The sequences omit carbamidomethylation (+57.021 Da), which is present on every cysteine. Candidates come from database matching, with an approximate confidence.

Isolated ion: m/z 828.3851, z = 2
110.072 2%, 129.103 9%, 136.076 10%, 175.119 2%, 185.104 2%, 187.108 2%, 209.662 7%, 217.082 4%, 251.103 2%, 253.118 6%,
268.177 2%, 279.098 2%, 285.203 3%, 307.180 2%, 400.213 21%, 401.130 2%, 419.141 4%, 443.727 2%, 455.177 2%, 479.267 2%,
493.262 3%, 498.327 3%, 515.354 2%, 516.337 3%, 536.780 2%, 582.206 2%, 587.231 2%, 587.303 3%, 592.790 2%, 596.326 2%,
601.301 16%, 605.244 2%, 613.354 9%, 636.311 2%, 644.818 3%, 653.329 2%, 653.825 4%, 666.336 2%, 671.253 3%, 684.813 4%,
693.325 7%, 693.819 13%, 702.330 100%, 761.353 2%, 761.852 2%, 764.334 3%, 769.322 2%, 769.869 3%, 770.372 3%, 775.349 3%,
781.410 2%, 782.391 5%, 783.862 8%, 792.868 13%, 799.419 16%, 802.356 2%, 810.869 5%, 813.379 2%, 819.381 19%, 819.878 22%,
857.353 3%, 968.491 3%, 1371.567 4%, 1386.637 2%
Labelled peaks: 702.330 [b13^2+], 819.878 [prec-NH3^2+], 400.213 [b7^2+], 819.381 [prec-H2O^2+], 799.419 [b7], 601.301 [b11^2+], 693.819 [b13-NH3^2+], 136.076 [immonium Y], 613.354 [b5], 783.862 [b14^2+], 693.325 [b13-H2O^2+], 253.118 [y2], 782.391 [b7-NH3], 419.141 [int(SESD)], 217.082 [int(SE)], 1371.567 [y13], 498.327 [b4], 285.203 [b2], 968.491 [b9-NH3], 764.334 [y14^2+], 857.353 [y8], 493.262 [b9^2+], 775.349 [b14-NH3^2+], 644.818 [b12^2+], 671.253 [y6], 268.177 [b2-NH3], 1386.637 [b13-NH3], 592.790 [b11-NH3^2+], 781.410 [b7-H2O], 536.780 [b10^2+], 251.103 [int(DY-CO)], 279.098 [int(DY)], 596.326 [b5-NH3], 443.727 [b8^2+], 187.108 [int(SV)], 455.177 [y4]
Top hit: KRGRDADSVSESDYA, probability 99%
Mods: none | Chemical formula: C66H106N22O28 | Monoisotopic mass: 1654.7547 Da | Mass error: +0.6 ppm | Bonds covered: 12 of 14 | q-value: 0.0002

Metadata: Origin (species): Macrostomum lignano. Experimental condition: strain: DV1; material: tail tissue; extract: deglycosylated. Protein digestion was performed with Lys-N. How were the spectra acquired? On Q Exactive, using HCD.